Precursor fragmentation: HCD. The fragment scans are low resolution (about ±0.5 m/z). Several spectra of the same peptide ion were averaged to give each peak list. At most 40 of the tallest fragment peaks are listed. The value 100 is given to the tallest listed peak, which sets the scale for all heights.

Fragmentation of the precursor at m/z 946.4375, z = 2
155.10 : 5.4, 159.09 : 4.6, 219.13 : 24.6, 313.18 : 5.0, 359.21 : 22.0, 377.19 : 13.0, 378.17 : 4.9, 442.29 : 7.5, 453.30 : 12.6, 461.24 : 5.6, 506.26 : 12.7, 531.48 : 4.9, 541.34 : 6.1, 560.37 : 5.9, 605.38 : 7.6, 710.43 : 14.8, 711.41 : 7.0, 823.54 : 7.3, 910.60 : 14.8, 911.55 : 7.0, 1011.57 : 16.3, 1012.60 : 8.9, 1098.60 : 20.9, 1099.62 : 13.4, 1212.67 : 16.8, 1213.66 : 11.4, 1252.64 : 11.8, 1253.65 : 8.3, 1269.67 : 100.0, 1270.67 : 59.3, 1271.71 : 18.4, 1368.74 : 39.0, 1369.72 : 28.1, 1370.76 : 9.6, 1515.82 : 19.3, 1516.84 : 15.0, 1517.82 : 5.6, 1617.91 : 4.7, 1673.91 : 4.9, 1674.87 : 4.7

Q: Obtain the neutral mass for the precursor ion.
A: It comes to 1890.860 Da, via (m/z − 1.00728) × 2.

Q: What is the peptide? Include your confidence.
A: M(+15.99)AGTFVGNSTSIQEMFR [0.99]

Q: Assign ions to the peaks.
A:
ion	m/z
y11	1269.67
y11 M+1	1270.67
y12	1368.74
y12 M+1	1369.72
b2	219.13
b4-H2O	359.21
y9	1098.60
y13	1515.82
y10	1212.67
y8	1011.57
y13 M+1	1516.84
y5	710.43
y7	910.60
y9 M+1	1099.62
b4	377.19
b5-H2O	506.26
y3	453.30
y11-NH3	1252.64
y10 M+1	1213.66
y8 M+1	1012.60
y11-NH3 M+1	1253.65
b6-H2O	605.38
y6	823.54
y7 M+1	911.55
y5 M+1	711.41
y15	1673.91
y15 M+1	1674.87

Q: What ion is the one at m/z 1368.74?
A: The signal at m/z 1368.74 is annotated y12: the last 12 residues (VGNSTSIQEMFR), charge 1+.

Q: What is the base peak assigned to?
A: m/z 1269.67 is y11: the last 11 residues (GNSTSIQEMFR), charge 1+.

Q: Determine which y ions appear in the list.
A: y3, y5, y6, y7, y8, y9, y10, y11, y12, y13 and y15.

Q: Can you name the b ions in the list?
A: b2 and b4.